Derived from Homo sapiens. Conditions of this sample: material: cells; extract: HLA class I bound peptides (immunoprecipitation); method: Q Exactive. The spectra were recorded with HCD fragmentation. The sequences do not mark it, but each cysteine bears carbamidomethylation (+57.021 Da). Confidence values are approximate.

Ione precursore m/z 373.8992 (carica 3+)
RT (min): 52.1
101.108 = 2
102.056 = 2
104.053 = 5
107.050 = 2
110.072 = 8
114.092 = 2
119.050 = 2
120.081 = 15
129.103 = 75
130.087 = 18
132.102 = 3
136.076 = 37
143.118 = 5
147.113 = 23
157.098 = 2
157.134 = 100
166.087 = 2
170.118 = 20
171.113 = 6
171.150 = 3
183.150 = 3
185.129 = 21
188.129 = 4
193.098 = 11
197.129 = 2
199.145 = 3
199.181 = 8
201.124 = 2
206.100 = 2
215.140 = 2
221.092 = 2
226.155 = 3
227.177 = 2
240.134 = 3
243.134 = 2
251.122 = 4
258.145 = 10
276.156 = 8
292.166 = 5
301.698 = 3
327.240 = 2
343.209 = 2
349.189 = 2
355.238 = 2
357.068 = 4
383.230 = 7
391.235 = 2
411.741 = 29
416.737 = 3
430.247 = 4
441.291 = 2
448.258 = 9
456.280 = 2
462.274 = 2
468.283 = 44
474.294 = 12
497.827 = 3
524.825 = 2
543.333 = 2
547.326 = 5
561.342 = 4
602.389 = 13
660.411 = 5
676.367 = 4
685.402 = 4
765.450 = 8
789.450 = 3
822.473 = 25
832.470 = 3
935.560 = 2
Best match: AILGYKVVEK (99%)
Formula: C53H90N12O14
Mass error: +5.2 ppm
Intensity explained: 79%
Cleavages seen: 8 of 9
Protein match: Collectin-12 (COLEC12, Q5KU26)
Residues: 55-64
Protein's organism: Homo sapiens
Precursor neutral mass: 1118.676 Da
Fragment matches: 101.108 -> K immonium, 102.056 -> E immonium, 129.103 -> y1-H2O, 130.087 -> y1-NH3, 136.076 -> Y immonium, 143.118 -> internal-LG-CO, 147.113 -> y1, 157.134 -> a2, 171.113 -> internal-LG, 171.150 -> internal-VV-CO, 185.129 -> b2, 193.098 -> internal-GY-CO, 199.145 -> internal-VV, 199.181 -> internal-IL-CO, 221.092 -> internal-GY, 227.177 -> internal-IL, 258.145 -> y2-H2O, 276.156 -> y2, 292.166 -> internal-YK, 301.698 -> y5++, 327.240 -> a4, 349.189 -> internal-GYK, 355.238 -> b4, 383.230 -> y6++, 391.235 -> internal-YKV, 411.741 -> y7++, 448.258 -> internal-GYKV, 456.280 -> y4-H2O, 462.274 -> internal-LGYK, 468.283 -> y8++, 474.294 -> y4, 524.825 -> y9++, 602.389 -> y5, 765.450 -> y6, 822.473 -> y7, 935.560 -> y8